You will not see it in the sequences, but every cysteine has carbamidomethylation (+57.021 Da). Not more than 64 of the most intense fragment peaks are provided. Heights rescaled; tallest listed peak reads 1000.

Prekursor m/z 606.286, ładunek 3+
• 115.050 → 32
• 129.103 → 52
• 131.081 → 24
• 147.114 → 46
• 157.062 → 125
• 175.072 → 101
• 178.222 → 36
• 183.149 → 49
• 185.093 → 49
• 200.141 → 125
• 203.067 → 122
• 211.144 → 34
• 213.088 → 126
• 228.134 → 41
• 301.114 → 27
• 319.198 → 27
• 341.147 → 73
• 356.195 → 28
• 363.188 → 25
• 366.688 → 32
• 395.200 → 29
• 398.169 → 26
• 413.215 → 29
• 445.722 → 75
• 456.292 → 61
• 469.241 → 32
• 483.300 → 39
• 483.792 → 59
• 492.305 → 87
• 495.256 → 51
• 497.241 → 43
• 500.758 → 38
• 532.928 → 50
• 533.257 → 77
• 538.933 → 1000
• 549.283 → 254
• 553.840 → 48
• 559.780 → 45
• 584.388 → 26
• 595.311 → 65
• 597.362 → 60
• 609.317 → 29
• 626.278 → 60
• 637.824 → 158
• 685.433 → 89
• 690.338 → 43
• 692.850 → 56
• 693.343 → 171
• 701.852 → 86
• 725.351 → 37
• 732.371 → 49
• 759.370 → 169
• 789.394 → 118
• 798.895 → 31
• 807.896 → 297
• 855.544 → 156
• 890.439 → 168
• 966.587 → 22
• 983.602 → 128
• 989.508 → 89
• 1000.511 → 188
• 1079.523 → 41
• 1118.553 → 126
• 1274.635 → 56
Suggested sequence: SDPDQGVEVTGHFETAK
Assignment confidence: 0.99
Alternatives: none
Elemental formula: C77H117N21O30
Calculated monoisotopic mass: 1815.8275 Da
Bonds covered: 13 of 16
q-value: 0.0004
Source protein: Inter-alpha-trypsin inhibitor heavy chain H4 (ITIH4, Q3T052)
Residues: 747-763
Taxon: Bos taurus
Matched peaks:
* 129.103 = y1-H2O+
* 147.114 = y1+
* 175.072 = a2+
* 200.141 = y2-H2O+
* 203.067 = b2+
* 301.114 = int(DQG)
* 319.198 = y3+
* 341.147 = int(PDQ)
* 366.688 = y6++
* 395.200 = y7++
* 398.169 = int(PDQG)
* 445.722 = y8++
* 495.256 = y9++
* 538.933 = y15+++
* 559.780 = y10++
* 595.311 = y5+
* 609.317 = y11++
* 626.278 = int(PDQGVE)
* 637.824 = y12++
* 692.850 = y13-H2O++
* 693.343 = y13-NH3++
* 701.852 = y13++
* 732.371 = y6+
* 759.370 = y14++
* 789.394 = y7+
* 798.895 = y15-H2O++
* 807.896 = y15++
* 890.439 = y8+
* 989.508 = y9+
* 1118.553 = y10+
* 1274.635 = y12+

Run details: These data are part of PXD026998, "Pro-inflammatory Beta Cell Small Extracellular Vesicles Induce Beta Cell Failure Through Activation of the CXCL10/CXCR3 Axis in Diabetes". The sample was taken from Mus musculus. Proteolysis was carried out with trypsin. Acquisition details: instrument Orbitrap Fusion Lumos, fragmentation HCD.